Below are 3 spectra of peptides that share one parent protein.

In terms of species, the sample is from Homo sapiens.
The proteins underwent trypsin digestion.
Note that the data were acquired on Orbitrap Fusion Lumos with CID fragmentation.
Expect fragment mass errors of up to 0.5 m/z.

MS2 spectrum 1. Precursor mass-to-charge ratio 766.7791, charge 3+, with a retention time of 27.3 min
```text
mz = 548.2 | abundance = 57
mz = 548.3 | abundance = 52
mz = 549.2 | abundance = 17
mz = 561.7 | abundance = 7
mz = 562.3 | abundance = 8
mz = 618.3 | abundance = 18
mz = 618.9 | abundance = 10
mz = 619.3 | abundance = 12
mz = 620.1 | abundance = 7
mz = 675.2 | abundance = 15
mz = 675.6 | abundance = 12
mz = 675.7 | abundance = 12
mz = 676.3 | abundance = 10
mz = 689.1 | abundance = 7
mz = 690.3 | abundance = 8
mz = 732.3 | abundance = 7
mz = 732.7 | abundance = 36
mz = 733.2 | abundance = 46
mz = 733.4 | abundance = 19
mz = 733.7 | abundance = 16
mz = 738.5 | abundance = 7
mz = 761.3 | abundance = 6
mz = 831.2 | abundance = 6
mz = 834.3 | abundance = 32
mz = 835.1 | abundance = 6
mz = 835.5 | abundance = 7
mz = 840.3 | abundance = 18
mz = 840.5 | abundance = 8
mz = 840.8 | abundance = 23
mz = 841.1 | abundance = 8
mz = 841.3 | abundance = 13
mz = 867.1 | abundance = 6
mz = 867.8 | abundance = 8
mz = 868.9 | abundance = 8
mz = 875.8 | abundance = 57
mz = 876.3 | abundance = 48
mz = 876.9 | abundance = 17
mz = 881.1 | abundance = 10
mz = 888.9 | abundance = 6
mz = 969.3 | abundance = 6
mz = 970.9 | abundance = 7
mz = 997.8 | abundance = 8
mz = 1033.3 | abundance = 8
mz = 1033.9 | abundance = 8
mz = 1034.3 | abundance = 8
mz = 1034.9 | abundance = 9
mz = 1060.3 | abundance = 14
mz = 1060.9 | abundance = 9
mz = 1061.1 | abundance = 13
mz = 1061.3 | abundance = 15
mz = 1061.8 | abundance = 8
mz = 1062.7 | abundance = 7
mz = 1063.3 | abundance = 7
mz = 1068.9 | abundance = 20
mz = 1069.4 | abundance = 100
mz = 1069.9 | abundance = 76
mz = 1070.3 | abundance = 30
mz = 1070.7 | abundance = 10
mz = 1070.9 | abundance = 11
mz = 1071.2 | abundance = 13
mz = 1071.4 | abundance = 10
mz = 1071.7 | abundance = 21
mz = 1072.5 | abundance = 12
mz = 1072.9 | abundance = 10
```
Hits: {"[TMTpro]-GEAQK[TMTpro]LNDSQAPK[TMTpro]": "very strong"}
Peak identities: 548.2 y(2); 875.8 b(11)++; 733.2 b(8)++; 834.3 y(5); 618.3 b(6)++; 840.3 b(10)++; 675.2 b(7)++; 690.3 b(4); 562.3 b(3); 561.7 b(5)++

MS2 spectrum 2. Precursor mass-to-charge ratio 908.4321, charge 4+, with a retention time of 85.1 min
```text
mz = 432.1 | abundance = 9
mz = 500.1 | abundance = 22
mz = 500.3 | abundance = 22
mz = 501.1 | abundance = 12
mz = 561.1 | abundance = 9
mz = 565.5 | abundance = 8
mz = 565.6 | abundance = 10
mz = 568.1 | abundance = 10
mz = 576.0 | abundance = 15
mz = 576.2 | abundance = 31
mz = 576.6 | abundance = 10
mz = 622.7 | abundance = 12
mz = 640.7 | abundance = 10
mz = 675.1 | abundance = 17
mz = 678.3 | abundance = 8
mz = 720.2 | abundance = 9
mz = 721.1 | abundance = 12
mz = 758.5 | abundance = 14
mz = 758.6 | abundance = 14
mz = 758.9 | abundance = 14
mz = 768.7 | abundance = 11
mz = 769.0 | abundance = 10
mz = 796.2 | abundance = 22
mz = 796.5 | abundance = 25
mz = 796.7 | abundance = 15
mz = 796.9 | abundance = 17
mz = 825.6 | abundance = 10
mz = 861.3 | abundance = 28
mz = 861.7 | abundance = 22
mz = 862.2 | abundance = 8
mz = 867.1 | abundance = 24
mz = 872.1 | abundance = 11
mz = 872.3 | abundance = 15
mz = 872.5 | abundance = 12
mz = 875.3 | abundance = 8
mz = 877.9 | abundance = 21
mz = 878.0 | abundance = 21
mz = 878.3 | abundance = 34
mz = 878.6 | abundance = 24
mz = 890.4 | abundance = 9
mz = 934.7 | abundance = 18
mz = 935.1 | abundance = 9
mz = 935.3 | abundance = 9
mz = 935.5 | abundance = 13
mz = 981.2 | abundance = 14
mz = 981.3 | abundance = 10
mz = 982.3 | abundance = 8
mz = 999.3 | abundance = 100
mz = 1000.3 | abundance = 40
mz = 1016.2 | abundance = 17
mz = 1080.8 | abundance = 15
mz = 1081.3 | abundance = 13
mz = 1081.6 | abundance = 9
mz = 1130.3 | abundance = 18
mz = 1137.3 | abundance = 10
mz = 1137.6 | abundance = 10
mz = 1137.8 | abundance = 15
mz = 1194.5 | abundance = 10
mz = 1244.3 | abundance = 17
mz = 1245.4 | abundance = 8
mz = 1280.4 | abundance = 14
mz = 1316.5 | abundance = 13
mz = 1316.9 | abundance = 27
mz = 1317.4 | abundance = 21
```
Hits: {"[TMTpro]-DNNFNK[Glutaryl]EQQNAFYEILNMPNLNEEQR": "strong"}
Peak identities: 999.3 y(8); 1000.3 y(8) M+1; 576.2 b(6)++; 861.3 b(11)++; 500.3 y(8)++; 1130.3 y(9); 675.1 y(5); 1244.3 y(10); 1080.8 b(14)++; 1280.4 b(7); 1316.5 b(18)++; 768.7 b(9)++; 640.7 b(7)++; 981.3 y(8)-H2O; 1137.6 b(15)++; 432.1 y(3); 561.1 y(4); 1245.4 y(10) M+1; 982.3 y(8)-H2O M+1

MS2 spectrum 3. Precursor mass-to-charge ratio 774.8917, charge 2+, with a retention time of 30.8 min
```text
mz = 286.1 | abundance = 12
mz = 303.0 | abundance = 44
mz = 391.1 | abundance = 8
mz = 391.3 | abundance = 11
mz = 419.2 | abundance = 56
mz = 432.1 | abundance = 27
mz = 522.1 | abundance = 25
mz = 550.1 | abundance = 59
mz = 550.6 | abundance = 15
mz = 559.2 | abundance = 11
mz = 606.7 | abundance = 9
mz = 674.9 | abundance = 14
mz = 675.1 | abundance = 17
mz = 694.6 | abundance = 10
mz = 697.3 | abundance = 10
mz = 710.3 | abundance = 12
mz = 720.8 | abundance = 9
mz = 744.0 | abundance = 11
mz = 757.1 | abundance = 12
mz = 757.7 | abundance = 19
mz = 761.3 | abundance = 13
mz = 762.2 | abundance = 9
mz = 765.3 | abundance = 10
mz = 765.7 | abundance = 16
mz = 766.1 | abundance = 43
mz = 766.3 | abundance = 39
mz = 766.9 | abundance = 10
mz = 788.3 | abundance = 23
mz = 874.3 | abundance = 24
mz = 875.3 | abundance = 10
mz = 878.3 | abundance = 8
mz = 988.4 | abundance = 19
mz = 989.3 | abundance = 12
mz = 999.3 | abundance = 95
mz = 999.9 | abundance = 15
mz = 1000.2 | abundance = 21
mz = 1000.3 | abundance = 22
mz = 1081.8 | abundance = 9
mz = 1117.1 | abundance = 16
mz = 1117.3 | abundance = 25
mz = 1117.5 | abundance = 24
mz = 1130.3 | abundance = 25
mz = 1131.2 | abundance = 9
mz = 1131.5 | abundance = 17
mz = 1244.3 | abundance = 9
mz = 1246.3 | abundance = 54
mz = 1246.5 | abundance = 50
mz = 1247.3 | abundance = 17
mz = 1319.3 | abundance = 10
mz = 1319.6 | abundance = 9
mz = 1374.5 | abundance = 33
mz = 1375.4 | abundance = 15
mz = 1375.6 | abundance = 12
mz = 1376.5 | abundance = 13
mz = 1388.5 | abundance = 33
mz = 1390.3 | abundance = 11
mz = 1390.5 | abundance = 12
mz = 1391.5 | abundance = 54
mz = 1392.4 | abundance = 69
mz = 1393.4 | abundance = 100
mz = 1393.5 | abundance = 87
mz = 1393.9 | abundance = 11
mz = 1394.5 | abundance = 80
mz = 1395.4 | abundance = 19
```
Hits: {"[TMTpro]-NMPNLNEEQR": "very strong"}
Peak identities: 999.3 y(8); 550.1 b(2); 419.2 b(1); 1246.3 b(8); 303.0 y(2); 766.1 p-H2O++; 1374.5 b(9); 432.1 y(3); 522.1 a(2); 1130.3 y(9); 1117.5 b(7); 874.3 b(5); 788.3 y(6); 988.4 b(6); 675.1 y(5); 1375.4 b(9) M+1; 761.3 b(4); 989.3 b(6) M+1; 391.3 a(1); 875.3 b(5) M+1; 1131.2 y(9) M+1

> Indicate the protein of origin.
Immunoglobulin G-binding protein A (spa, P38507, Staphylococcus aureus).

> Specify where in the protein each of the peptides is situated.
GEAQKLNDSQAPK (80-92), NMPNLNEEQR (113-122), DNNFNKEQQNAFYEILNMPNLNEEQR (155-180).

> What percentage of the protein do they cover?
Of the 508 residues in the protein, the peptides cover 49, or 10%.